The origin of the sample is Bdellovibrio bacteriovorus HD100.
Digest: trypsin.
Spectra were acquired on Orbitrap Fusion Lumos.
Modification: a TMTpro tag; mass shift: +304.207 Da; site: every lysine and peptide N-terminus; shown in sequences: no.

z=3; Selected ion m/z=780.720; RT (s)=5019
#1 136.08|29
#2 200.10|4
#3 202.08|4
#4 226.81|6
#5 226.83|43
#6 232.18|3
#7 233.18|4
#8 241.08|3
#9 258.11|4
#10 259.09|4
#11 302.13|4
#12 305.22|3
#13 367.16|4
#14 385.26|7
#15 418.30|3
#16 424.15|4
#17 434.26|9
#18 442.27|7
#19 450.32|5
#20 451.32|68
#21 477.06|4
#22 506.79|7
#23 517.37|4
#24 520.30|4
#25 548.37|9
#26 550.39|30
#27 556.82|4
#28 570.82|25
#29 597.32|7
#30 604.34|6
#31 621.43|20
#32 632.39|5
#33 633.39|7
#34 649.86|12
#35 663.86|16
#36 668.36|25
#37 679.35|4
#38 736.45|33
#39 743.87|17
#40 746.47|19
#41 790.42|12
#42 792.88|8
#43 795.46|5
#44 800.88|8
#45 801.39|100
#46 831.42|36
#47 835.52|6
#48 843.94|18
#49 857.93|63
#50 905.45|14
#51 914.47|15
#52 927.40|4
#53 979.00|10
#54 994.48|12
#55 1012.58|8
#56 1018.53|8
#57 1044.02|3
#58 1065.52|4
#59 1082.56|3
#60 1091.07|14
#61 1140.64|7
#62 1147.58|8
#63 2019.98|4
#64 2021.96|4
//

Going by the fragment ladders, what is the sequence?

Given a precursor m/z of 780.720 and a charge of 3+, the neutral mass equals 2339.138 Da.

Reading from the C-terminal end, the y series starts at water plus a proton (19.018):
y 604.34: +585.32 = an unassigned stretch
y 790.42: +186.08 = W
y 905.45: +115.03 = D
y 1018.53: +113.08 = L/I
y 1147.58: +129.05 = E
Delta mass, final y ion to intact peptide (MH+): 1192.57 = an unassigned stretch

b series, read from the N-terminus, starting from a proton (1.007):
b1 434.26: +433.25 = E with the terminal +304.21
b2 597.32: +163.06 = Y
b3 668.36: +71.04 = A
b4 831.42: +163.06 = Y
b5 994.48: +163.06 = Y
b6 1065.52: +71.04 = A

The complement of y 1147.58 lies 128.05 from b 1065.52: Q

Result: EYAYYAQELDW[585.32 Da], incomplete where a mass is shown. L = Leu or Ile.

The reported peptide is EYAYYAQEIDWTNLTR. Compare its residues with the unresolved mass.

Gap 585.32 -> TNLTR (585.323)
The whole peptide comes to 2339.139 Da, against 2339.138 measured.

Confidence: very high
Peaks accounted for:
  136.08 Imm-Y
  305.22 tag ion
  434.26 b1
  597.32 b2
  604.34 y5
  668.36 b3
  790.42 y6
  831.42 b4
  905.45 y7
  994.48 b5
  1018.53 y8
  1065.52 b6
  1147.58 y9